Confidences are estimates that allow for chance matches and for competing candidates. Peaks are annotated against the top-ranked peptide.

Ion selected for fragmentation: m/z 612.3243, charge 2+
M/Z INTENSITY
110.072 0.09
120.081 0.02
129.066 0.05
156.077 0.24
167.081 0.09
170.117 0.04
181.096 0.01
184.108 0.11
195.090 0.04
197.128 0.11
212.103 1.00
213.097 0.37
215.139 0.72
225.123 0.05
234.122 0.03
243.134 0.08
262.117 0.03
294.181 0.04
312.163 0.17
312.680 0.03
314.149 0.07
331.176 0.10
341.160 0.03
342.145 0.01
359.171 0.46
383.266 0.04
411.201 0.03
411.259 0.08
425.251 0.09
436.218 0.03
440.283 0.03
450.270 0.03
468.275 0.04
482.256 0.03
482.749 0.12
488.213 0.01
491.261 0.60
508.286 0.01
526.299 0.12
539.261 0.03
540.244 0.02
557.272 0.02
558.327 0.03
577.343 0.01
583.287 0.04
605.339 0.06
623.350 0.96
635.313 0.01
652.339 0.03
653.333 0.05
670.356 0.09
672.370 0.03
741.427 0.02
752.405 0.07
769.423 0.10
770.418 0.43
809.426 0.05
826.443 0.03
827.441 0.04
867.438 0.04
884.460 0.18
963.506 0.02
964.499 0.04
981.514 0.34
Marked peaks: 156.077 is y1 | 213.097 is y2 | 312.163 is y3 | 425.251 is y4 | 526.299 is y5 | 623.350 is y6 | 770.418 is y7 | 884.460 is y8 | 981.514 is y9 | 491.261 is y9(2+) | 243.134 is b2 | 508.286 is y5-H2O | 605.339 is y6-H2O | 752.405 is y7-H2O | 867.438 is y8-NH3 | 963.506 is y9-H2O | 482.256 is y9-H2O(2+) | 482.749 is y9-NH3(2+) | 225.123 is b2-H2O | 436.218 is b4-H2O | 583.287 is b5-H2O | 215.139 is a2 | 184.108 is internal PN-CO | 212.103 is internal PN | 234.122 is internal NF-CO | 262.117 is internal NF | 359.171 is internal PNF | 411.259 is internal PTLV | 557.272 is internal PNFPT | 670.356 is internal PNFPTL | 110.072 is imm(H) | 120.081 is imm(F)
Best candidate: EIPNFPTLVGH [0.99]
Formula: C57H86N14O16
Monoisotopic mass: 1222.6346 Da
Mass error: -0.5 ppm
From protein: Uridine phosphorylase 2 (UPP2, O95045)
Protein positions: 202-212
Organism: Homo sapiens
Neutral mass: 1222.634 Da
Residues whose order the peaks leave open: E1-I2

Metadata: The origin of the sample is Homo sapiens. Fragmentation = HCD.